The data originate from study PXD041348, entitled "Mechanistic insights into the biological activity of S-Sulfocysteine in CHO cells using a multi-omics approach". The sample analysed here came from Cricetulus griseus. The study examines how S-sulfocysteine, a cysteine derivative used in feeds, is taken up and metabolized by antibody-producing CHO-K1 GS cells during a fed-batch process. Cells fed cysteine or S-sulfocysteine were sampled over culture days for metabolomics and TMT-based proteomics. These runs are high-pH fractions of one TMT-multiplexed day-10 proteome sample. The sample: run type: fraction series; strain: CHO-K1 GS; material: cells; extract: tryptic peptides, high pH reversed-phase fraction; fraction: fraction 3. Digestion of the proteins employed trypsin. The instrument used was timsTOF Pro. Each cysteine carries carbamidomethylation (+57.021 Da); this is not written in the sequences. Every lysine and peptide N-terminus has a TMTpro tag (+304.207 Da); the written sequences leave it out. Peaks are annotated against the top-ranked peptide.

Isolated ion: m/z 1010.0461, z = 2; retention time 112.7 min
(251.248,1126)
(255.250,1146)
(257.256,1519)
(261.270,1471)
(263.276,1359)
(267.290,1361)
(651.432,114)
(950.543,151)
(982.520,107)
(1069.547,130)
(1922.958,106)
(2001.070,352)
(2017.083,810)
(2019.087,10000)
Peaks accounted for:
  651.43 y3
  950.54 y6
  982.52 b6
  1069.55 b7
  2019.09 parent
First choice: DTSNIFSPSDSLK
Probability correct: 0.90
PTMs: only the fixed ones; Molecular formula: C76[13C]14H145N17[15N]4O30; Calculated mass: 2018.0817 Da; Mass error: -2.0 ppm; Share of listed intensity explained: 53%; Bond coverage: 3 of 12; Residues the ladder does not order: D1-F6, P8-D10, S11-K13